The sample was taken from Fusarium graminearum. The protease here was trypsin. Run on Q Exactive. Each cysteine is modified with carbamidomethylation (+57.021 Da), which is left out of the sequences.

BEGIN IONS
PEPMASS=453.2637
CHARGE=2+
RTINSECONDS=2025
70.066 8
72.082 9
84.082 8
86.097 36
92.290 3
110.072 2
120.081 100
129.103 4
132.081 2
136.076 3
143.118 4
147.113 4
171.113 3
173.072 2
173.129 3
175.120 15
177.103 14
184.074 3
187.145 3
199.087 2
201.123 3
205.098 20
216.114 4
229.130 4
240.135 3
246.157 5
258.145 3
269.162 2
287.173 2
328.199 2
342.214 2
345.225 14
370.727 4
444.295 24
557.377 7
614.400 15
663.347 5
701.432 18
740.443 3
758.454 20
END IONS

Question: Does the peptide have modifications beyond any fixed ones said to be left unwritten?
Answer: The answer is no.

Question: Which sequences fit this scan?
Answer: FGSGLVVAR, firm, 99%

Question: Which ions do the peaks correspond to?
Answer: y1 175.120, y2 246.157, y3 345.225, y4 444.295, y5 557.377, y6 614.400, y7 701.432, y8 758.454, b2 205.098, y2-NH3 229.130, y3-NH3 328.199, y7-H2O 2+ 342.214, y8-H2O 740.443, y8-H2O 2+ 370.727, a2 177.103, internal-GL-CO 143.118, internal-GL 171.113, internal-SGL-H2O 240.135, internal-SGL 258.145, V immonium 72.082, L/I immonium 86.097, F immonium 120.081

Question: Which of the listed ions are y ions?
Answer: y1, y2, y3, y4, y5, y6, y7 and y8.